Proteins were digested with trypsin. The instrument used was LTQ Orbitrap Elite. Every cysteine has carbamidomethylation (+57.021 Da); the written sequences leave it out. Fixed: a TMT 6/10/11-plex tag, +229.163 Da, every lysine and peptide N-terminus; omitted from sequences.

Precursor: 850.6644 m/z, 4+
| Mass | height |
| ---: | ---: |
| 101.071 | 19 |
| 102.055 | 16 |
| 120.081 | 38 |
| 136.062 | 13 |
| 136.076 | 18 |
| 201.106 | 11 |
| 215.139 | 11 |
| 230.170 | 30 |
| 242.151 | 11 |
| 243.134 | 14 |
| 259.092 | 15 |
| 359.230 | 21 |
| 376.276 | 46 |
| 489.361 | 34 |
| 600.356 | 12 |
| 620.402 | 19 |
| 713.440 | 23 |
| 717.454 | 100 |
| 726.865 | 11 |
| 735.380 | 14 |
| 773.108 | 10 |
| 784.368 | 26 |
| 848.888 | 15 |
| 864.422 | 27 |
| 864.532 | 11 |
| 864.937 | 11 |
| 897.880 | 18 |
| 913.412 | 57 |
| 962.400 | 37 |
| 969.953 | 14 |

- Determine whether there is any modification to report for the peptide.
  Affirmative: phosphorylation on S4 and phosphorylation on S7.

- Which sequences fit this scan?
  KELS(ph)EES(ph)EDEELQLEEFPMLK (confidence 99%)

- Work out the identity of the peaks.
  y1 at 376.276, y2 at 489.361, y3 at 620.402, y4 at 717.454, y4^2 at 359.230, b10^2 at 897.880, b11^2 at 962.400, b9-H3PO4^2 at 784.368, b10-H3PO4^2 at 848.888, b11-H3PO4^2 at 913.412, b12-H3PO4^2 at 969.953, internal EL-CO at 215.139, internal LQ at 242.151, internal EL at 243.134, internal EE at 259.092, imm. Q at 101.071, imm. E at 102.055, imm. F at 120.081, intact tag at 230.170

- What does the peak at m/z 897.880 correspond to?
  m/z 897.880 is assigned as b10^2, that is, the first 10 residues (KELSEESEDE), charge 2+.

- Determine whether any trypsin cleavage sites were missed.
  Missed cleavage count: 1; located after K1.

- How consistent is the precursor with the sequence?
  m/z (calc) = 850.6598; error = +5.4 ppm.

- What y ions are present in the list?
  y1, y2, y3 and y4.